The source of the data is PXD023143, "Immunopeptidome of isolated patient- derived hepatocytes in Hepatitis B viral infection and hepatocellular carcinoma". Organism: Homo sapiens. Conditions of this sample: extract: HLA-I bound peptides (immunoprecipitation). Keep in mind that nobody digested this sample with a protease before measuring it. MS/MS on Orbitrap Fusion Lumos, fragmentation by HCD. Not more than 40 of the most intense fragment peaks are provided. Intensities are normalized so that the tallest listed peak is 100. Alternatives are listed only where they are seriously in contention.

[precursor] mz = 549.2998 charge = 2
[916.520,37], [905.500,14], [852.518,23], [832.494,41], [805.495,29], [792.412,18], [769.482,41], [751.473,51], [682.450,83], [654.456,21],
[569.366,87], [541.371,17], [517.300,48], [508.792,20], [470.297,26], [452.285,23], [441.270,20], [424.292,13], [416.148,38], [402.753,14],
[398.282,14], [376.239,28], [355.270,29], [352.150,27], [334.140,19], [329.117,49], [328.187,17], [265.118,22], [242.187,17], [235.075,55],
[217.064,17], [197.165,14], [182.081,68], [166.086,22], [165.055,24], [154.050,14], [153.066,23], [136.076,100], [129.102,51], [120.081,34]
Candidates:
1. KLIDVISM[Oxidation]Y, 99%
Modifications: oxidation on M8; Theoretical neutral mass: 1096.5838 Da; Precursor error: +1.1 ppm; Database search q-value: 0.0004
Interpreted peaks: y1 = 182.081, y2 = 329.117, y3 = 416.148, b2 = 242.187, b3 = 355.270, b4 = 470.297, b5 = 569.366, b6 = 682.450, b7 = 769.482, b8 = 916.520, y2-CH4SO = 265.118, y3-CH4SO = 352.150, y7-CH4SO = 792.412, y8-CH4SO = 905.500, b4-H2O = 452.285, b7-H2O = 751.473, b7-H2O++ = 376.239, b8-CH4SO = 852.518, a5 = 541.371, a6 = 654.456, parent-CH4SO++ = 517.300, internal SM[Oxidation]-H2O = 217.064, internal SM[Oxidation] = 235.075, internal IDV = 328.187, internal LIDV = 441.270, Y immonium = 136.076